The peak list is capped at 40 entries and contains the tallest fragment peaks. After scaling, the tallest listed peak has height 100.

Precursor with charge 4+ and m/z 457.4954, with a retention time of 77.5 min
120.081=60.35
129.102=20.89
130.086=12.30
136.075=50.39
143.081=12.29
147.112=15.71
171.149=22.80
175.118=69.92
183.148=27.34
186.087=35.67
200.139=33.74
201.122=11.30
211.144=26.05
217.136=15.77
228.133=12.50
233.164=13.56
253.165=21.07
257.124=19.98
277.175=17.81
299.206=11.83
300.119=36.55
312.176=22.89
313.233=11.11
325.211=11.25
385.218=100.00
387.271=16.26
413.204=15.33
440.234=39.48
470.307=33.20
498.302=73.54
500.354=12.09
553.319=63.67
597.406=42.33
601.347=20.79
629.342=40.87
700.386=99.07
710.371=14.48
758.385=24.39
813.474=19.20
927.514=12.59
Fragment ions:
- 175.118: y1
- 312.176: y2
- 440.234: y3
- 553.319: y4
- 700.386: y5
- 813.474: y6
- 927.514: y7
- 385.218: b3
- 498.302: b4
- 629.342: b5
- 758.385: b6
- 253.165: b2-NH3
- 470.307: a4
- 601.347: a5
- 143.081: int(AA)
- 186.087: int(AN)
- 200.139: int(NI-CO)
- 228.133: int(NI)
- 257.124: int(AAN)
- 120.081: Imm-F
Possible peptides:
1) LRDLMEAANIFLQHR - 99%
PTMs: none | Monoisotopic mass: 1825.9621 Da | Share of listed intensity explained: 67% | Bonds covered: 11 of 14 | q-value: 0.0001 | From protein: Midasin (Mdn1, A2ANY6) | Protein positions: 145-159 | Species: Mus musculus | Residues whose order the peaks leave open: L1-D3

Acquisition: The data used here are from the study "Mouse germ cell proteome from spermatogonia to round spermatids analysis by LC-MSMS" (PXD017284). Sample from Mus musculus. Experimental condition: material: male germ cells; fraction: fraction 5. Peptides were generated by digestion with trypsin. Fragmentation by HCD; spectra measured on Q Exactive HF.